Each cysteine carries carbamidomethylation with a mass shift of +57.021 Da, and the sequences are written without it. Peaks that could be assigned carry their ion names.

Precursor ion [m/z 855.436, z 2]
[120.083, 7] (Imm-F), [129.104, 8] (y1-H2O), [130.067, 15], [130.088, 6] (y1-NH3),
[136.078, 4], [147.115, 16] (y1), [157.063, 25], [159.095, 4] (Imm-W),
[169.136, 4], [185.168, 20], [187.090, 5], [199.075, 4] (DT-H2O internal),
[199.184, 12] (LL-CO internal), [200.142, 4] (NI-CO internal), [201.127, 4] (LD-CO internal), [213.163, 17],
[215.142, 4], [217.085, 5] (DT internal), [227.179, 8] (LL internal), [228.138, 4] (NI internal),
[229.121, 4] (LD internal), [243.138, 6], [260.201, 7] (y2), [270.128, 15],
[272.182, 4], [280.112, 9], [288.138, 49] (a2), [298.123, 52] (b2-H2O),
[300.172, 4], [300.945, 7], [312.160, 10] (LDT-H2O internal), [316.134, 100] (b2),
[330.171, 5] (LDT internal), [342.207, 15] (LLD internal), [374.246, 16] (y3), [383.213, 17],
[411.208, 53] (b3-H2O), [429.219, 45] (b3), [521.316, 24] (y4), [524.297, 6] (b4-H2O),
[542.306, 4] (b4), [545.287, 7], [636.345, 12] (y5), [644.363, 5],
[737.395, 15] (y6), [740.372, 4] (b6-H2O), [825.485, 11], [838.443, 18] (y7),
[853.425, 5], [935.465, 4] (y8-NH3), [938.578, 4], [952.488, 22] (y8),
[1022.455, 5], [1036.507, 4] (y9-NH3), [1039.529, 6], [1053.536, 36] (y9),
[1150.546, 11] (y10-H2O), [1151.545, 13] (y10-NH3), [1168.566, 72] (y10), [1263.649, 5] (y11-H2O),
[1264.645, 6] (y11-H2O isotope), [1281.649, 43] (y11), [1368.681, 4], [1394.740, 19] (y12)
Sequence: EWLLDTNTTDFNIK
Posterior probability: 0.99
Modified residues: none
Elemental formula: C77H116N18O26
Intensity explained: 79%
Bonds covered: 12 of 13
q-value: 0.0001
From protein: Ethanolamine ammonia-lyase large subunit (eutB, A0A1D2LK93)
Residues: 98-111
Measured neutral mass: 1708.857 Da
Order taken from the database: E1-W2

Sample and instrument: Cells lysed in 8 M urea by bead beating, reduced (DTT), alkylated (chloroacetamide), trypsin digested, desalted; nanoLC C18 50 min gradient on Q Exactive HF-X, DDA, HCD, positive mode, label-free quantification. Recorded for this sample: material: bacterial cells; medium: meat simulation medium; time: exponential growth phase. Enzyme: trypsin. Run on Q Exactive HF-X, fragmented with HCD.